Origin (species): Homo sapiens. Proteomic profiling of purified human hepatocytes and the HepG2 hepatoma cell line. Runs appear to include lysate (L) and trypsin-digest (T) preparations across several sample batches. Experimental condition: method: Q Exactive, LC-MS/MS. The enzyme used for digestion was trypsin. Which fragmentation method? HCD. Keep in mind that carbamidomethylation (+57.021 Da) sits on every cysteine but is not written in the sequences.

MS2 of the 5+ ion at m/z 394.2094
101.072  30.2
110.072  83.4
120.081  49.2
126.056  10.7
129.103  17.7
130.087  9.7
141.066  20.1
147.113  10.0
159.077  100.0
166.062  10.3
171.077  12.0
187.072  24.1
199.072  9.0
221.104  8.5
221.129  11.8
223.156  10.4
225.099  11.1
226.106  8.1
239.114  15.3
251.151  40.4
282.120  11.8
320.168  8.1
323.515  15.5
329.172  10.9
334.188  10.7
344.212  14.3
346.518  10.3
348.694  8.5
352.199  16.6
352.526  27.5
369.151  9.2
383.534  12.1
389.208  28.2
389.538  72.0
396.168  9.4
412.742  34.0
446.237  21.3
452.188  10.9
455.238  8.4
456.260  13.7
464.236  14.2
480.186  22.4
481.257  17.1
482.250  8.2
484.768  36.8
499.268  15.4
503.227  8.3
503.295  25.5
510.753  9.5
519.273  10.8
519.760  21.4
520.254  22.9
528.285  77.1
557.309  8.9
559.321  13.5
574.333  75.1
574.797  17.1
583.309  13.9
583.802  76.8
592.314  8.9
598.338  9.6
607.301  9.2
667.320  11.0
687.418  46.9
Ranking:
#1 N(+0.98)AIHTFVQSGSHLAAREK: secure
Modifications: deamidation on N1
Elemental formula: C85H135N27O27
Monoisotopic mass: 1966.0021 Da
Mass error: +4.3 ppm
Backbone bonds with an ion: 10 of 17
Protein: Catalase (CAT, P04040)
Observed mass: 1966.011 Da
What each peak is: {"a2": 159.08, "imm(H)": 110.07, "y10++": 528.29, "y11-NH3++": 583.80, "y5": 574.33, "imm(F)": 120.08, "y6": 687.42, "int(IH)": 251.15, "y9++": 484.77, "y7++": 412.74, "imm(Q)": 101.07, "y10+++": 352.53, "y4": 503.30, "b2": 187.07, "b5-H2O": 520.25, "b10-H2O++": 519.76, "y1-H2O": 129.10, "int(IHT)": 352.20, "y9+++": 323.52, "int(IHTF)": 499.27, "int(HT)": 239.11, "y6++": 344.21, "y11-H2O++": 583.31, "y8++": 456.26, "int(GSH)": 282.12, "int(SH)": 225.10, "b6-H2O": 667.32, "int(IHT-H2O)": 334.19, "int(IH-CO)": 223.16, "y1": 147.11, "y1-NH3": 130.09, "int(SGSH)": 369.15, "y11++": 592.31, "y5-NH3": 557.31, "int(HT-H2O)": 221.10}